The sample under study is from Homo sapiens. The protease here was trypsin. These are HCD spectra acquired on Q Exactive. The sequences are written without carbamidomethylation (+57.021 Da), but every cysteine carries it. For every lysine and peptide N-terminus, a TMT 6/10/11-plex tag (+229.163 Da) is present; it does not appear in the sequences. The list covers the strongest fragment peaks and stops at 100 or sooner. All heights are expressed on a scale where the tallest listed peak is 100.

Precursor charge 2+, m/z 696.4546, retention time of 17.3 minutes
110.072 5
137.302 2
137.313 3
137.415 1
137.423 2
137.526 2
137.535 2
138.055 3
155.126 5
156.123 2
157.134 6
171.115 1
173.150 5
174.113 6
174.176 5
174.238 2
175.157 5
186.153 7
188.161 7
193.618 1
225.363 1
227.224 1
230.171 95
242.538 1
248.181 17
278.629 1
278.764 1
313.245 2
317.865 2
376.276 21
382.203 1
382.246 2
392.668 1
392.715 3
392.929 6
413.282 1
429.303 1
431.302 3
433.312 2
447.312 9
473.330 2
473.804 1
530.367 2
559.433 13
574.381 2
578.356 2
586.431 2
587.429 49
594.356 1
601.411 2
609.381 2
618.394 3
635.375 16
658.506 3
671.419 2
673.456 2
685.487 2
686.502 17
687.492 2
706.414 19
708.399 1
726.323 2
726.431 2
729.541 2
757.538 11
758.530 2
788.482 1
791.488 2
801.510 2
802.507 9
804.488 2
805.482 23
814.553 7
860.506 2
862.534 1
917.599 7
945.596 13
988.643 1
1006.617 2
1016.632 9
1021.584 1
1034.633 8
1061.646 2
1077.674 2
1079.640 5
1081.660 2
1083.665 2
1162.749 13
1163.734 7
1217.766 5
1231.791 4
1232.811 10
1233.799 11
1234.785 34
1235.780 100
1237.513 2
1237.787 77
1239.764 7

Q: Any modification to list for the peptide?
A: No.

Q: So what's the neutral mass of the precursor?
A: A neutral mass of 1390.895 Da follows from (m/z − 1.00728) × 2.

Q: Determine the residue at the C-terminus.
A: Lysine, written K.

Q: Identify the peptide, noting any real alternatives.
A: KVAGMAK, almost certain, 99%

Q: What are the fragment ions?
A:
230.171,whole tag
376.276,y_1
429.303,y_2-18
447.312,y_2
559.433,a_1
578.356,y_3
587.429,b_1
635.375,y_4
658.506,a_2
686.502,b_2
706.414,y_5
729.541,a_3
757.538,b_3
805.482,y_6
814.553,b_4
917.599,a_5
945.596,b_5
988.643,a_6
1016.632,b_6